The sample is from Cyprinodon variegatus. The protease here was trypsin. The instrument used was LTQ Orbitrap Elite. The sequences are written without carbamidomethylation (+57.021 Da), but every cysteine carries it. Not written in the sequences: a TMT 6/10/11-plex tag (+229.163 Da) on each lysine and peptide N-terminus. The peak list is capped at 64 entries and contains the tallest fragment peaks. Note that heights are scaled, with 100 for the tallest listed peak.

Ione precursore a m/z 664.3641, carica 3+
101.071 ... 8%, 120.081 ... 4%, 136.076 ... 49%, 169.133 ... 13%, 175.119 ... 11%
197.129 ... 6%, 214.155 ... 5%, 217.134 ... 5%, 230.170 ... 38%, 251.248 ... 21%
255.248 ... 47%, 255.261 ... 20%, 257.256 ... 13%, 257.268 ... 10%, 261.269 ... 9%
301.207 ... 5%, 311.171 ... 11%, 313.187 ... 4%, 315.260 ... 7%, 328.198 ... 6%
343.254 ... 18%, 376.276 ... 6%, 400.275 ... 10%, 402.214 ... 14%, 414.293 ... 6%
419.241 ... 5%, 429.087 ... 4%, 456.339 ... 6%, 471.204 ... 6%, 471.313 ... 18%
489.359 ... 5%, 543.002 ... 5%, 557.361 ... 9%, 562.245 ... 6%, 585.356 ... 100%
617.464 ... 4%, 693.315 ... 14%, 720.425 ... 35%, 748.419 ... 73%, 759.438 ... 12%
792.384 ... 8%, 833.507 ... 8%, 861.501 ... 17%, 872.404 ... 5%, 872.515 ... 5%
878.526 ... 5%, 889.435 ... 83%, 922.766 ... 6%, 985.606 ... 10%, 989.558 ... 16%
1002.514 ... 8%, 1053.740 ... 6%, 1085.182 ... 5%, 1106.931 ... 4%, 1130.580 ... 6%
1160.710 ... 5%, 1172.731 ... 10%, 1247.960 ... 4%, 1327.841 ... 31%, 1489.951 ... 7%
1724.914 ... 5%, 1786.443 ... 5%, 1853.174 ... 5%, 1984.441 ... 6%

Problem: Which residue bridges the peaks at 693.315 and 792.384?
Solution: Gap 99.069: valine (V), residue mass 99.068.

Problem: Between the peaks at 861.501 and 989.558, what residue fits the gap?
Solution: The residue mass of glutamine (Q) is 128.059, which matches the gap of 128.057.

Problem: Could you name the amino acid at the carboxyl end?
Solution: Arginine [R].

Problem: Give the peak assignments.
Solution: y1 at 175.119 | y3 at 419.241 | y5 at 693.315 | y6 at 792.384 | y7 at 889.435 | y8 at 1002.514 | y9 at 1130.580 | b1 at 343.254 | b2 at 400.275 | b3 at 471.313 | b4 at 585.356 | b5 at 748.419 | b6 at 861.501 | b7 at 989.558 | y3-NH3 at 402.214 | y4-NH3 at 562.245 | y7-NH3 at 872.404 | a1 at 315.260 | a4 at 557.361 | a5 at 720.425 | a6 at 833.507 | internal-PV-CO at 169.133 | internal-PV at 197.129 | internal-PVN at 311.171 | internal-PVNC at 471.204 | imm Q at 101.071 | imm F at 120.081 | imm Y at 136.076 | intact tag at 230.170

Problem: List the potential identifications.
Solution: LGANYLQIPVNCPFR - secure, 99%

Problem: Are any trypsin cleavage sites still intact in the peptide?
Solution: The peptide contains none.

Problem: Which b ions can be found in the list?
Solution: b1, b2, b3, b4, b5, b6 and b7.

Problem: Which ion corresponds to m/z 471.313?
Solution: The peak at m/z 471.313 comes from b3, that is, the first 3 residues (LGA), charge 1+.

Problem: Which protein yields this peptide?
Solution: Catalase (A0A3Q2EEA2), residues 366 to 380.